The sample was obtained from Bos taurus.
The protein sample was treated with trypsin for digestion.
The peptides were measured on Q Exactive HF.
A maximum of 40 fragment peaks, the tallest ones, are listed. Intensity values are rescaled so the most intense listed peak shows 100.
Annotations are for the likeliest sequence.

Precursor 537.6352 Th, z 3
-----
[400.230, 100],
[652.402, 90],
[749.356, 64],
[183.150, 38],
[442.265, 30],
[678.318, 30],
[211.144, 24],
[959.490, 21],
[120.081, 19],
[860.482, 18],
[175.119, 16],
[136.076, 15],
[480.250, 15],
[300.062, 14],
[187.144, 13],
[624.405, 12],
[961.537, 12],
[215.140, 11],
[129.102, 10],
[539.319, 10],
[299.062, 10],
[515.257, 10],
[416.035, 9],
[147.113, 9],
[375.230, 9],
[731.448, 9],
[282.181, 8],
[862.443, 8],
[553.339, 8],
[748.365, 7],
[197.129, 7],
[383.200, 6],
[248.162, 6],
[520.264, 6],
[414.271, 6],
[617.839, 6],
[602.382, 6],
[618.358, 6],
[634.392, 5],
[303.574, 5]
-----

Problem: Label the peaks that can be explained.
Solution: y1 +R at 175.119, y3 +PQ at 400.230, y4 +D at 515.257, y5 +Y at 678.318, y6 +A at 749.356, y7 +I at 862.443, y8 +P at 959.490, y8++ at 480.250, b4 at 442.265, b5 +P at 539.319, b6 +L at 652.402, b7++ +P at 375.230, y3-NH3 at 383.200, b2-NH3 at 211.144, b6-H2O at 634.392, b7-H2O at 731.448, a4 at 414.271, a6 at 624.405, internal-VP at 197.129, internal-PIA at 282.181, imm(Y) at 136.076

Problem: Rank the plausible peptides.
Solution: KVDVPLPIAYDPQR
P(correct): 99%
Could also be: none

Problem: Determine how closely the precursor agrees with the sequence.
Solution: Using the theoretical m/z of 537.6349, one obtains an error of +0.6 ppm.